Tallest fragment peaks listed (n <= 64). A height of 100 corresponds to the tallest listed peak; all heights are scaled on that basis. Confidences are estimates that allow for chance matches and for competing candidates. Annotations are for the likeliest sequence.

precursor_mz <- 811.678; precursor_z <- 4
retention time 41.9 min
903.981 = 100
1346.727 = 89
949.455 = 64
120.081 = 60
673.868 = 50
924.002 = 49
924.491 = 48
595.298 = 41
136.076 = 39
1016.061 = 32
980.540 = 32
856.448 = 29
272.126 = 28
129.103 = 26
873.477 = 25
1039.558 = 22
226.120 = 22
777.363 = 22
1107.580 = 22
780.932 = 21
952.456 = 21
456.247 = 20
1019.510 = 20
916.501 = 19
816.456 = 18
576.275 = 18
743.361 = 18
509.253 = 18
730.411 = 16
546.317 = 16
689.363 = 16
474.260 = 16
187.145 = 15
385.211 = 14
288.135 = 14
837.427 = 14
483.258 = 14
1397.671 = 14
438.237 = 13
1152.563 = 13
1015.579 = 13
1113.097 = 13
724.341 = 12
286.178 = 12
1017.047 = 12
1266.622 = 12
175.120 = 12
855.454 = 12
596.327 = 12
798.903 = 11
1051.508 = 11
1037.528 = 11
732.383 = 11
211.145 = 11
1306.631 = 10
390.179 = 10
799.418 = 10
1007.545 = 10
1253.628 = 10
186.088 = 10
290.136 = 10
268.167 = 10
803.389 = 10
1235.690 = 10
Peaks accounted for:
175.120 → y1 +R
576.275 → y5
689.363 → y6 +I
1107.580 → y10
1235.690 → y11 +K
798.903 → y14^2 +MTE
855.454 → y15^2 +L
903.981 → y16^2 +P
1039.558 → y19^2 +GTL
1113.097 → y20^2 +F
743.361 → b6
856.448 → b7 +I
1019.510 → b8 +Y
1346.727 → y12-18
673.868 → y12-18^2
1306.631 → b11-18
120.081 → F immonium
136.076 → Y immonium
Call: DIKEQEIYFGTLPLMTEKGTFIINGTER [very likely, 90%]
Chemical formula: C146H231N35O46S
Calculated mass: 3242.6533 Da
Explained intensity: 39%
Backbone bonds with an ion: 12 of 27
Taxon: Nitratidesulfovibrio vulgaris
Measured neutral mass: 3242.683 Da
Order not shown by the fragments: D1-E6, G10-L12, M15-E17, G19-I22, N24-E27

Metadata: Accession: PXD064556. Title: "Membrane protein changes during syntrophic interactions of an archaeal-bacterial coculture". Species listed for the study: Nitratidesulfovibrio vulgaris str. Hildenborough and Methanococcus maripaludis S2. Sample details: material: whole cells; medium: CCMA medium, anaerobic, 37 °C; time: stationary phase. The digest was prepared with trypsin. Fragmentation was carried out by HCD, with Orbitrap Exploris 480 as the instrument.